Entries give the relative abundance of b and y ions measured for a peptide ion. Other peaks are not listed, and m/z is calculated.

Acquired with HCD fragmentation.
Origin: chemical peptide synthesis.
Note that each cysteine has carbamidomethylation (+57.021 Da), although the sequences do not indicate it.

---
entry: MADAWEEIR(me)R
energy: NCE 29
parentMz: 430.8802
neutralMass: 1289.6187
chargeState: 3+
mass: [175.119,203.085,229.664,294.185,318.112,358.706,451.746,458.320,487.264,544.778,580.296,716.405]
height: [0.12,0.06,0.04,0.04,0.02,0.01,0.07,0.02,0.51,0.62,1.00,0.01]
annotation: ["y1","b2","y3 2+","y4 2+","b3","y5 2+","y6 2+","y3","y7 2+","y8 2+","y9 2+","y5"]

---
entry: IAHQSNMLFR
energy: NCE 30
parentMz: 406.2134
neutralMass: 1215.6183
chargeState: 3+
mass: [175.119,185.128,218.139,322.187,326.164,435.271,450.246,516.756,537.278,552.274,566.312,651.321,680.355,767.387,782.361,895.445]
height: [0.31,0.03,0.01,1.00,0.02,0.74,0.07,0.06,0.07,0.05,0.25,0.21,0.05,0.09,0.09,0.16]
annotation: ["y1","b2","y3 2+","y2","b6 2+","y3","b4","y8 2+","b5","y9 2+","y4","b6","y5","y6","b7","y7"]

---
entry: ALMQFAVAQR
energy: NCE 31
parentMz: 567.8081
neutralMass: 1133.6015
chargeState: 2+
mass: [175.119,185.128,303.178,316.169,374.215,410.227,444.228,473.283,475.747,544.320,591.296,662.333,691.389,819.447,950.488]
height: [0.11,0.39,0.07,0.09,0.33,0.03,0.05,0.27,0.05,0.61,0.03,0.01,1.00,0.53,0.33]
annotation: ["y1","b2","y2","b3","y3","y7 2+","b4","y4","y8 2+","y5","b5","b6","y6","y7","y8"]

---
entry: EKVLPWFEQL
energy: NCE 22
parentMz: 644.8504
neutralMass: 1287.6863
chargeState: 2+
mass: [132.102,258.145,260.160,357.213,389.203,470.297,515.274,536.271,567.350,579.303,722.351,753.429,819.404,900.498,932.488,1029.540,1031.556,1157.599]
height: [0.07,0.06,0.12,0.06,0.05,0.58,0.03,0.06,0.03,0.16,0.03,0.07,1.00,0.10,0.06,0.09,0.04,0.06]
annotation: ["y1","b2","y2","b3","y3","b4","b8 2+","y4","b5","b9 2+","y5","b6","y6","b7","y7","b8","y8","b9"]

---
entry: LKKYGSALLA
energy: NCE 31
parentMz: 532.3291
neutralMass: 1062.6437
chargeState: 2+
mass: [203.139,242.186,316.223,370.281,374.721,431.263,475.787,487.805,533.345,590.366,677.398,748.435,822.472,861.519,950.567,974.603]
height: [0.54,0.13,0.02,0.03,0.07,0.47,0.05,0.54,0.03,0.03,0.04,0.28,0.21,1.00,0.03,0.03]
annotation: ["y2","b2","y3","b3","b7 2+","b8 2+","y9 2+","b9 2+","b4","b5","b6","b7","y8","b8","y9","b9"]

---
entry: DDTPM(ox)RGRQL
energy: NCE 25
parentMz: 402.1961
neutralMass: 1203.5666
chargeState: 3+
mass: [231.061,315.196,332.109,388.713,437.240,473.283,487.764,545.277]
height: [0.24,0.03,0.03,0.05,1.00,0.01,0.74,0.15]
annotation: ["b2","y5 2+","b3","y6 2+","y7 2+","y4","y8 2+","y9 2+"]

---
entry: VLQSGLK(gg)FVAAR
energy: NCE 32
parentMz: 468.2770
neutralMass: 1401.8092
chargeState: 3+
mass: [175.119,213.160,246.156,317.193,341.218,403.238,416.262,428.250,459.780,485.272,488.290,531.806,563.330,598.356,652.378,805.468,840.494,918.552,975.573,1062.605]
height: [0.16,0.17,0.11,0.57,0.03,0.14,0.51,0.02,0.07,0.03,0.04,0.07,1.00,0.03,0.02,0.21,0.01,0.04,0.13,0.16]
annotation: ["y1","b2","y2","y3","b3","y6 2+","y4","b4","y7 2+","b5","y8 2+","y9 2+","y5","b6","y11 2+","y6","b7","y7","y8","y9"]

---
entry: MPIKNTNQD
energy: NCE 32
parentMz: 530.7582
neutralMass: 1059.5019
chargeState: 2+
mass: [134.045,229.101,262.103,342.185,465.238,470.280,685.370,719.332,799.413,832.416,929.469]
height: [0.11,0.17,0.17,0.39,0.71,0.20,0.29,0.78,0.20,0.40,1.00]
annotation: ["y1","b2","y2","b3","y8 2+","b4","b6","y6","b7","y7","y8"]

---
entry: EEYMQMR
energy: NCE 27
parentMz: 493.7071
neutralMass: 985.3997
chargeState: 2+
mass: [175.119,259.092,283.133,306.159,364.665,434.218,565.258,728.322,857.364]
height: [0.20,0.19,0.06,0.43,0.17,0.84,0.90,1.00,0.05]
annotation: ["y1","b2","y4 2+","y2","y5 2+","y3","y4","y5","y6"]